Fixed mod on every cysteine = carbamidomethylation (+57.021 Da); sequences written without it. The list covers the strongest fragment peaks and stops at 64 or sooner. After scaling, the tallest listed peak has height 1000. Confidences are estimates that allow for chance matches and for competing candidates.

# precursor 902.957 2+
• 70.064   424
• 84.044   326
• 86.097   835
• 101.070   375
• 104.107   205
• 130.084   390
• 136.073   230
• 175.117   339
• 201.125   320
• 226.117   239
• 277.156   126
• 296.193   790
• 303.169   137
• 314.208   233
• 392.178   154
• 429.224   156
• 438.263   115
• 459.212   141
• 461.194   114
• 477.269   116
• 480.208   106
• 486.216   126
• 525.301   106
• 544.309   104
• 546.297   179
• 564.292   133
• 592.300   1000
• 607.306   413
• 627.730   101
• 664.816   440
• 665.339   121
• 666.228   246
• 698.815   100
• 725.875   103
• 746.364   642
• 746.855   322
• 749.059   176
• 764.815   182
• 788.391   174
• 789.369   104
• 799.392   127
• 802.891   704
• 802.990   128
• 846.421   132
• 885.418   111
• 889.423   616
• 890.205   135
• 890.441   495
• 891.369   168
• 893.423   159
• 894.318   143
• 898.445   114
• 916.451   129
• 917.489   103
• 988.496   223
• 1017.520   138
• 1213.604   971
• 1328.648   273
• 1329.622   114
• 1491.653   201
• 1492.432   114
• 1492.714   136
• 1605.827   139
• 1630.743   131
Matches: {"LSIYDPQVTEDQIQR": 0.99}
PTMs: none | Chemical formula: C78H125N21O28 | Calculated mass: 1803.9003 Da | Share of listed intensity explained: 62% | Cleavages seen: 9 of 14 | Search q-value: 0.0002 | Measured neutral mass: 1803.899 Da
Labelled peaks: immonium P at 70.064, immonium E-H2O at 84.044, immonium L/I at 86.097, immonium Q at 101.070, y1 at 175.117, b2 at 201.125, internal PQ at 226.117, b3-H2O at 296.193, b3 at 314.208, internal IYD at 392.178, b4 at 477.269, internal EDQI at 486.216, b5 at 592.300, y10^2 at 607.306, y11^2 at 664.816, y12^2 at 746.364, y6 at 788.391, b7-H2O at 799.392, y13^2 at 802.891, y14^2 at 846.421, y7 at 889.423, y8 at 988.496, b9 at 1017.520, y10 at 1213.604, y11 at 1328.648

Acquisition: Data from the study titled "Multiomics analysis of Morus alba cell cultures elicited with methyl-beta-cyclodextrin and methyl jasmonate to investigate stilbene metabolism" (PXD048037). The specimen is from Morus alba. Sample conditions: material: suspension culture cells; extract: total protein, phenol extraction, tryptic digest; treatment: control (unelicited); time: 24 h. Proteins were digested with trypsin. Fragmentation: CID; instrument: 6550 iFunnel Q-TOF LC/MS.